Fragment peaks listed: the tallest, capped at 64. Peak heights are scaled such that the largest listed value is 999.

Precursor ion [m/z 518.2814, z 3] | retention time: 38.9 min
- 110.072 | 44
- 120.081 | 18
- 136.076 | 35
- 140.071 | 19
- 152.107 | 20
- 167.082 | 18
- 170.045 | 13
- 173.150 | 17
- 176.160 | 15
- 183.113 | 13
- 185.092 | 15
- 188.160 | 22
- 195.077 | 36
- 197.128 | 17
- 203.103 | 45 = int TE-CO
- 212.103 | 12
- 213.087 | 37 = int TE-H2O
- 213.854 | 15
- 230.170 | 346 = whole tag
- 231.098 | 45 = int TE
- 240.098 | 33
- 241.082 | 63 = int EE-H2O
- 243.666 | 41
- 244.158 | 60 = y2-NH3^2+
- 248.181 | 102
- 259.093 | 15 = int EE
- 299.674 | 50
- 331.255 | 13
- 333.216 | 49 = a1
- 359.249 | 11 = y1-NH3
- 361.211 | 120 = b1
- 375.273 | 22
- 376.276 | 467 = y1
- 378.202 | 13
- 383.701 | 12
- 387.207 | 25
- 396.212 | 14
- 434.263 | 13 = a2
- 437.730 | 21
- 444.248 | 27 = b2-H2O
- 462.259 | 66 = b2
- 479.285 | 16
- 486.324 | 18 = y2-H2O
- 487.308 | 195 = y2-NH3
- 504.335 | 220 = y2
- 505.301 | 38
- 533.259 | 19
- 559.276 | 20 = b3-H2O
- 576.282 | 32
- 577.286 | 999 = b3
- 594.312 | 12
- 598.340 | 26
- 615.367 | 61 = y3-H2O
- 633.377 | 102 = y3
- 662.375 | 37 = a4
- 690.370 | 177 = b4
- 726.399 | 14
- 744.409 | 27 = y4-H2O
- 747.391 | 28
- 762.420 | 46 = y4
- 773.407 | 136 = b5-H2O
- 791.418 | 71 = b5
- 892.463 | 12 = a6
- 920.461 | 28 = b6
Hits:
1) (tmt)-MTDLTEEQK(tmt): high, 99%
Precursor mass error: +0.2 ppm | Cleavages seen: 8 of 8 | From protein: Nucleosome assembly protein (PF3D7_1203700, Q8I608) | Position in protein: 32-40 | Protein's organism: Plasmodium falciparum

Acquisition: The origin of the sample is Plasmodium falciparum. Target deconvolution of the antimalarial compound SC83288 in live Plasmodium falciparum using isothermal dose-response mass spectrometry cellular thermal shift assay (ITDR-MS-CETSA). Cells were treated with a 10-point drug concentration range plus DMSO, heated at one of four temperatures (37, 50, 55, 60 °C), and the dose series was multiplexed by TMT labelling and split into 20 high-pH fractions per temperature. The sample: run type: fraction series; material: live cells; treatment: SC83288 dose series and vehicle (DMSO); thermal challenge temperature: 37 °C; TMT channels: 10-point SC83288 concentration range and DMSO; fraction: 8. Digest: trypsin. Peptides were fragmented with HCD and the spectra were recorded on Q Exactive.